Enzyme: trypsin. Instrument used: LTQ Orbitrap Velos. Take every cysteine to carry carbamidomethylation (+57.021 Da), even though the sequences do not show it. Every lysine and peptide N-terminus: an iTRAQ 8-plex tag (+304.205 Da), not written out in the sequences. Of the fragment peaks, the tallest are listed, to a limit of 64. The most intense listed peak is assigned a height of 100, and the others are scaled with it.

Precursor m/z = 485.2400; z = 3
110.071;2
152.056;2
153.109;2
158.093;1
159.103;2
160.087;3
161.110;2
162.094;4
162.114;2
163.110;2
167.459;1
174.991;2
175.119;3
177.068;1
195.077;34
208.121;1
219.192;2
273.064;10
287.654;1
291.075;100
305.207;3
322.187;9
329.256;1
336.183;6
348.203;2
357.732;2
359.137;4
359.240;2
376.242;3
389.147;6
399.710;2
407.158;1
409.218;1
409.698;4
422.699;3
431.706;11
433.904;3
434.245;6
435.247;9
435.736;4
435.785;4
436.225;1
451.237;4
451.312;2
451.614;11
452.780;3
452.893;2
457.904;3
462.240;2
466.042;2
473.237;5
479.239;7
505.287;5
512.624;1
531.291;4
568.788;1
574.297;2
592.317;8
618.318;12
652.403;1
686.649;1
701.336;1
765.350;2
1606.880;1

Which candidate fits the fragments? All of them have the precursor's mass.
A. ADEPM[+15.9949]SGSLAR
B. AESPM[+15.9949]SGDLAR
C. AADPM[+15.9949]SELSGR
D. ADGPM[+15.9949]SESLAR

Candidate B. The counts of b and y ions that match are 2 for A, 8 for B, 2 for C and 2 for D.

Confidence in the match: probable, 90%
Peak identities:
mz,ion
158.093,y1-NH3
175.119,y1
359.240,y3
399.710,y8-CH4SO 2+
422.699,y8-H2O 2+
431.706,y8 2+
479.239,precursor-H2O 3+
505.287,b2
531.291,y5
592.317,b3
618.318,y6
765.350,y7